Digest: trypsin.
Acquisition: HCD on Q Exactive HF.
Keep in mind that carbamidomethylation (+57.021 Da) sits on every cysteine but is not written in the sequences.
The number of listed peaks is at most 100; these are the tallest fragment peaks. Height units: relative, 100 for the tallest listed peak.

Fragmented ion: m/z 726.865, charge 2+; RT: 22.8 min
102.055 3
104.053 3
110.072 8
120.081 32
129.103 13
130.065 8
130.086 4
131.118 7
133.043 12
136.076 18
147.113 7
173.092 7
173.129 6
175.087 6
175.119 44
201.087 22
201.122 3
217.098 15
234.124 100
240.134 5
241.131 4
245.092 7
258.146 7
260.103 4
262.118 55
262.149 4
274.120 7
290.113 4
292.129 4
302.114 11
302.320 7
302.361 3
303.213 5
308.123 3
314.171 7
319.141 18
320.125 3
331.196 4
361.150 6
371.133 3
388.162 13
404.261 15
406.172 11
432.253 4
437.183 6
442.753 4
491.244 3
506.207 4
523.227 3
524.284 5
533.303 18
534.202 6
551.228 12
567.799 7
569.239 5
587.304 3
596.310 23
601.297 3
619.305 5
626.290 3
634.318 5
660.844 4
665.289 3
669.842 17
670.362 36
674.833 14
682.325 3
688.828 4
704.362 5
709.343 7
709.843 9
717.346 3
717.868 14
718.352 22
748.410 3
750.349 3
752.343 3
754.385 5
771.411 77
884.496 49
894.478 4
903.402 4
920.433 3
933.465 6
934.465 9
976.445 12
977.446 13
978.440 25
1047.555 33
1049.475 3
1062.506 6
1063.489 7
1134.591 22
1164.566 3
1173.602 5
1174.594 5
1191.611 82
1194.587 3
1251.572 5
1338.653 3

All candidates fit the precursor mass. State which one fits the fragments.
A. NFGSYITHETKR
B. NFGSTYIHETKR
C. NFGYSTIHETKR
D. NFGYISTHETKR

Best fit: A
Per candidate, the matched b and y ions number 22 for A, 17 for B, 17 for C and 16 for D.

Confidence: 0.99
Fragment ions: a2 (234.124), y10 (1191.611), y6 (771.411), b2 (262.118), y7 (884.496), y1 (175.119), y5 (670.362), y8 (1047.555), immonium F (120.081), y10++ (596.310), precursor-NH3++ (718.352), y9 (1134.591), b3 (319.141), y4 (533.303), immonium Y (136.076), y11++ (669.842), y3 (404.261), precursor-H2O++ (717.868), b4-H2O (388.162), b5-H2O (551.228), b3-NH3 (302.114), b4 (406.172), immonium H (110.072), FGS-H2O internal (274.120), b2-NH3 (245.092), y9++ (567.799), y8++ (524.284), b5 (569.239), y6-NH3 (754.385), y10-NH3 (1174.594), y10-H2O (1173.602), y2 (303.213), FGS internal (292.129), y11-H2O++ (660.844), GSY-H2O internal (290.113), y7++ (442.753), b8-NH3 (903.402), immonium E (102.055), b8 (920.433), b9 (1049.475), b6-NH3 (665.289), b6 (682.325), GSY internal (308.123), y10-H2O++ (587.304)
Probable second peptide in the scan: AELCPEMGASQEK, 2+, precursor 725.32. Ions: y1 (147.113), b2 (201.087), b3 (314.171), y4 (491.244), y6 (619.305), y7 (750.349), y9 (976.445)